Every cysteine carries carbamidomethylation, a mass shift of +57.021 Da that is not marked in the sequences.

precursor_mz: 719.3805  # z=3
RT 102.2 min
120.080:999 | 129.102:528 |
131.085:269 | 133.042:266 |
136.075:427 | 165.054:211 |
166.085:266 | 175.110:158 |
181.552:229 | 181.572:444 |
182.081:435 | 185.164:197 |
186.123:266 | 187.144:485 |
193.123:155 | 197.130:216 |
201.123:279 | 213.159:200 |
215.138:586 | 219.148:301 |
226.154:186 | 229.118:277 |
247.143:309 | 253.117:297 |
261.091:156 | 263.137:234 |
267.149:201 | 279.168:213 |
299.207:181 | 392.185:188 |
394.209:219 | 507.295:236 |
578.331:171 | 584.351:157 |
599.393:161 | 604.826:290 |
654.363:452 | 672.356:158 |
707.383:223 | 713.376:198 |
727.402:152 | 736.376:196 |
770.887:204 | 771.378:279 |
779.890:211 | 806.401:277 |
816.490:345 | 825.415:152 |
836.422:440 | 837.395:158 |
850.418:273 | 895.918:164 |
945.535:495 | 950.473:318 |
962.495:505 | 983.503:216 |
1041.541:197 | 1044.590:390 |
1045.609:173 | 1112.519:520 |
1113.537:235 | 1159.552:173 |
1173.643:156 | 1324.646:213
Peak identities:
- F immonium, 120.080
- y4-NH3++, 201.123
- y2-H2O, 215.138
- y5-NH3++, 279.168
- b4, 394.209
- b5, 507.295
- b6, 578.331
- b7, 707.383
- precursor-H2O+++, 713.376
- y7, 816.490
- y14++, 825.415
- b8, 836.422
- y8, 945.535
- b17++, 962.495
- b9, 983.503
- y9, 1044.590
- b10, 1112.519
- y10, 1173.643
Peptide call: (-17.03)-QGPKIAEEFEVELERGKTL
Probability: 99%
Formula: C96H154N24O32; Intensity explained: 36%; Backbone bonds with an ion: 10 of 18; From protein: Pyruvate carboxylase, mitochondrial (PC, P11498); Organism: Homo sapiens; Residues whose order the peaks leave open: Q1-K4, L13-K17, T18-L19

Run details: Taxonomy: Homo sapiens. Proteolysis was carried out with chymotrypsin. Data were collected with HCD fragmentation on Orbitrap Eclipse.